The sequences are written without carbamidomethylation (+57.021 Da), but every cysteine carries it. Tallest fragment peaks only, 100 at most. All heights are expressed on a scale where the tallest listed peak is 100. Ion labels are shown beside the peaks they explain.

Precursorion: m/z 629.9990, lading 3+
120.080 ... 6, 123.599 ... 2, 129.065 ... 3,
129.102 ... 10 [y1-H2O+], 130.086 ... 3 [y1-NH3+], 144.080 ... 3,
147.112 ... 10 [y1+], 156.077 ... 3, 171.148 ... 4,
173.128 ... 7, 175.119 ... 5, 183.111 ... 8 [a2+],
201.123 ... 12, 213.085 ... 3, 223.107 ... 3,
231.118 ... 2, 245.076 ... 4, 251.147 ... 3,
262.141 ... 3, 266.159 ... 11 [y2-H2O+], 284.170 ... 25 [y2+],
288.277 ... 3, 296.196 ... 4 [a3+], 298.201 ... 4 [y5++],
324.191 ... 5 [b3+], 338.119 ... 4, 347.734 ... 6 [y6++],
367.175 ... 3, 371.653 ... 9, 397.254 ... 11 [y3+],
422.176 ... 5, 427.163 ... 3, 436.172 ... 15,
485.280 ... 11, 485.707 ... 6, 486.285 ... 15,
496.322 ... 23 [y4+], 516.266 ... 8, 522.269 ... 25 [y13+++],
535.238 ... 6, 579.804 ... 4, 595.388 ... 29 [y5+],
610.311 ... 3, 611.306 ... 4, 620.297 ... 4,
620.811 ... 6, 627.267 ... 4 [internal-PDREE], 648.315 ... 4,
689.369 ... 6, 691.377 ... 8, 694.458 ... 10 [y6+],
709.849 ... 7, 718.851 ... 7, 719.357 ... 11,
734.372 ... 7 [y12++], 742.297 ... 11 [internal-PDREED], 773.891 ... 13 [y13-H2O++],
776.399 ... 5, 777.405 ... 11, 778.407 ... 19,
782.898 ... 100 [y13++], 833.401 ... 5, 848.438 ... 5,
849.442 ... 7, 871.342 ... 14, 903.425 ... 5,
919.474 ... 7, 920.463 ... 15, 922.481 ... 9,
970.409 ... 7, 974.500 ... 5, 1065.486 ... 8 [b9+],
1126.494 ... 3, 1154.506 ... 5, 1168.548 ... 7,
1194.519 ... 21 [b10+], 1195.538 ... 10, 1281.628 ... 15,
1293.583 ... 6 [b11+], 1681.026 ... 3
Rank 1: (pyro)-EVIPDREEDEVVVIHK [leaning]
Measured neutral mass: 1886.975 Da

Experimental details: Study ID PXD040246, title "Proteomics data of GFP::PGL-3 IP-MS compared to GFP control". Sample origin: Caenorhabditis elegans. The sample: material: embryos; treatment: heat stress (26 °C); extract: GFP-Trap immunoprecipitation. The sample was digested using trypsin. Data were collected with HCD fragmentation on Orbitrap Exploris 480.